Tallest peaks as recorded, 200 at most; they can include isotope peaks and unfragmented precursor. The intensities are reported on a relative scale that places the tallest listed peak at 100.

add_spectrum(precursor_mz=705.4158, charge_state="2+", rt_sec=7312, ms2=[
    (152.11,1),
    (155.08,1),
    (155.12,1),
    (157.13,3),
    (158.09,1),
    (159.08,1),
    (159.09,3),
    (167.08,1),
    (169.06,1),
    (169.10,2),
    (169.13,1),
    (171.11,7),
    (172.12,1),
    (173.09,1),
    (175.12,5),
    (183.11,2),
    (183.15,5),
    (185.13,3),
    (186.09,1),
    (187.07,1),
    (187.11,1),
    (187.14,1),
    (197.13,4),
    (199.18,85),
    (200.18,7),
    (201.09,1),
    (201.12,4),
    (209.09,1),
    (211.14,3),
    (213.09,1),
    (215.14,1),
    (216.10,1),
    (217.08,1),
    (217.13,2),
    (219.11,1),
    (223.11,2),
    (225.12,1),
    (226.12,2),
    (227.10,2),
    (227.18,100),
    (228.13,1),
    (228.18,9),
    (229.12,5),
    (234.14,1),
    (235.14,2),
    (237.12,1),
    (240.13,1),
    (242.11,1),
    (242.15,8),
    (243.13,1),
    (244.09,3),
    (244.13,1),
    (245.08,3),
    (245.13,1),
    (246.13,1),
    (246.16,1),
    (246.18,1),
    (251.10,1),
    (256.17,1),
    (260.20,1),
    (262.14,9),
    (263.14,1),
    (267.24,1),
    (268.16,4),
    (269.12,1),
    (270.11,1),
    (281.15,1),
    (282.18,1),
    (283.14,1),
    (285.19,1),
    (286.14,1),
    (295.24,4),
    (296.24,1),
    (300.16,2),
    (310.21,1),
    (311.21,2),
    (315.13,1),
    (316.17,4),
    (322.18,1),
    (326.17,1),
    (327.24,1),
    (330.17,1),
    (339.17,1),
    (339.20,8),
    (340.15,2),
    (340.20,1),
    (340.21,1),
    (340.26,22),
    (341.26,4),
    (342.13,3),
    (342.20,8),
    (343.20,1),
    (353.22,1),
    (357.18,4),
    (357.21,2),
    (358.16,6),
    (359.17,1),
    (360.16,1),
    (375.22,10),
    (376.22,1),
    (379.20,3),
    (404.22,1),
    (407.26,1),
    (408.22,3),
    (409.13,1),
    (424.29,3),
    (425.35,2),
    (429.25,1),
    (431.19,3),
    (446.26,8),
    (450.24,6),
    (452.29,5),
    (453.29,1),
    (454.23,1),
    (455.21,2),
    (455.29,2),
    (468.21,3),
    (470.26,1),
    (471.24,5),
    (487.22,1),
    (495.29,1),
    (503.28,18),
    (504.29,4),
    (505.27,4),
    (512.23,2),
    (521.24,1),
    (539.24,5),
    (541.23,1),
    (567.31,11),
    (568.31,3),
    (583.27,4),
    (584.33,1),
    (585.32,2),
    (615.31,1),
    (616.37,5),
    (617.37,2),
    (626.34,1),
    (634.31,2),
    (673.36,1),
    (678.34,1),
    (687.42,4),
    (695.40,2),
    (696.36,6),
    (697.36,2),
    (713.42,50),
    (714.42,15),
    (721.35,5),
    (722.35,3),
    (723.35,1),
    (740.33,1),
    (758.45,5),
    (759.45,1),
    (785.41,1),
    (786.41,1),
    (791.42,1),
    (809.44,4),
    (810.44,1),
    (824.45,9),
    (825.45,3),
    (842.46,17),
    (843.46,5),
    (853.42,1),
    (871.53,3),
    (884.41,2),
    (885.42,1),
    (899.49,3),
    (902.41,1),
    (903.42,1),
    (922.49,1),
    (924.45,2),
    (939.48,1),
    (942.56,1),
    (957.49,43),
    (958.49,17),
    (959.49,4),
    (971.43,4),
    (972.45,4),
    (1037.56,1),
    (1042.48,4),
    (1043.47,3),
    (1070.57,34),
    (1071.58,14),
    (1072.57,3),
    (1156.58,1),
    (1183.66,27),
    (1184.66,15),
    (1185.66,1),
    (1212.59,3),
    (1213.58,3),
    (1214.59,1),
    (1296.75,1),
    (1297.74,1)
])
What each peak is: 262.14 y2 +DK, 375.22 y3 +L, 446.26 y4 +A, 503.28 y5 +G, 713.42 y7 +PL, 357.21 y7^2, 842.46 y8 +E, 957.49 y9 +D, 1070.57 y10 +L, 1183.66 y11 +L, 227.18 b2 +LL, 340.26 b3 +L, 244.13 y2-H2O, 695.40 y7-H2O, 824.45 y8-H2O, 939.48 y9-H2O, 199.18 a2, 157.13 internal AL-CO, 171.11 internal LG, 183.15 internal PL-CO, 185.13 internal AL, 201.12 internal LD-CO, 209.09 internal EP-H2O, 211.14 internal PL, 217.08 internal DE-CO, 227.10 internal EP, 229.12 internal LD, 242.15 internal LGA, 245.08 internal DE, 268.16 internal PLG, 300.16 internal ALD, 339.20 internal PLGA, 340.15 internal LDE-H2O, 342.13 internal DEP, 342.20 internal LLD, 357.18 internal GALD, 358.16 internal LDE, 455.21 internal LDEP, 455.29 internal LLLD, 471.24 internal LLDE, 567.31 internal PLGALD, 172.12 internal LG+i, 200.18 a2+i, 228.18 b2+i, 263.14 y2+i, 341.26 b3+i, 343.20 internal LLD+i, 359.17 internal LDE+i, 376.22 y3+i, 504.29 y5+i, 568.31 internal PLGALD+i, 714.42 y7+i, 825.45 y8-H2O+i, 843.46 y8+i, 958.49 y9+i, 959.49 y9+2i, 1071.58 y10+i, 1072.57 y10+2i, 1184.66 y11+i, 1185.66 y11+2i
Potential peptides: {"LLLLDEPLGALDK": "very strong, 99%"}
Formula: C65H112N14O20; Explained intensity: 75%; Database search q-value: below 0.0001; Source protein: Spermidine/putrescine import ATP-binding protein PotA (potG, Q5LMU4); Protein positions: 168-180; Organism: Ruegeria pomeroyi; Observed mass: 1408.817 Da

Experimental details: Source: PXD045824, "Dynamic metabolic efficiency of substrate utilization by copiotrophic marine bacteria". Species in the dataset: Alteromonas macleodii and Ruegeria pomeroyi DSS-3. Conditions of this sample: strain: DSS-3; material: cells; medium: acetate. The proteins had been digested by trypsin. Data were collected on Orbitrap Fusion.